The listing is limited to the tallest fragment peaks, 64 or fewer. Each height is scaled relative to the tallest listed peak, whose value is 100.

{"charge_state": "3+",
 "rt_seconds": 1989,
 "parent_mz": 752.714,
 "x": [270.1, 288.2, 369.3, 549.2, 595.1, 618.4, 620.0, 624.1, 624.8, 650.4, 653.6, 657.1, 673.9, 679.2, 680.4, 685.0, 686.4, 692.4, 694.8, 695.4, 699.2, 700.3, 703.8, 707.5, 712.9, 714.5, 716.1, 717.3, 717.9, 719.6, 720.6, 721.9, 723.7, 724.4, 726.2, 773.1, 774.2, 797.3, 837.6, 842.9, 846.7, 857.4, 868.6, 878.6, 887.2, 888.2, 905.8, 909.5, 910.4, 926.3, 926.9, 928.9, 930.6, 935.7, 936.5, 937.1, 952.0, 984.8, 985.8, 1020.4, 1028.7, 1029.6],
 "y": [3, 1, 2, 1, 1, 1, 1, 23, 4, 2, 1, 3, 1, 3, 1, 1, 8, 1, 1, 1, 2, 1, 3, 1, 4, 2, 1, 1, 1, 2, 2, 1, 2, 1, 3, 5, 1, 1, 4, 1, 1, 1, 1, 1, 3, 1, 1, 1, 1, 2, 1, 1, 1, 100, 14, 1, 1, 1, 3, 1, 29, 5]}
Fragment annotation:
773.1  y13++
837.6  y14++
887.2  y15++
935.7  y16++
624.1  y16+++
1028.7  y18++
686.4  y18+++
270.1  b3-H2O
369.3  b4-H2O
What it could be:
* TVSVPVEGRPHGEHEYHLGR [90%]
Modifications: none; Molecular formula: C98H150N32O30; Calculated mass: 2255.1196 Da; Share of listed intensity explained: 64%; Backbone bonds with an ion: 5 of 19; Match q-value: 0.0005; Residues whose order the peaks leave open: T1-V2, S3-V4, G8-R20

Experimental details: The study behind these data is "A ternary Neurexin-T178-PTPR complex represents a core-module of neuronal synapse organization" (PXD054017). The study's record names Mus musculus and Rattus norvegicus. Experimental condition: material: brain membrane fraction; genotype: NRX3 knockout; treatment: affinity purification with anti-NRX3; method: Orbitrap Elite, CID top10. Proteins were cut into peptides with trypsin. Fragmentation was done with CID. Expect fragment mass errors of up to 0.5 m/z.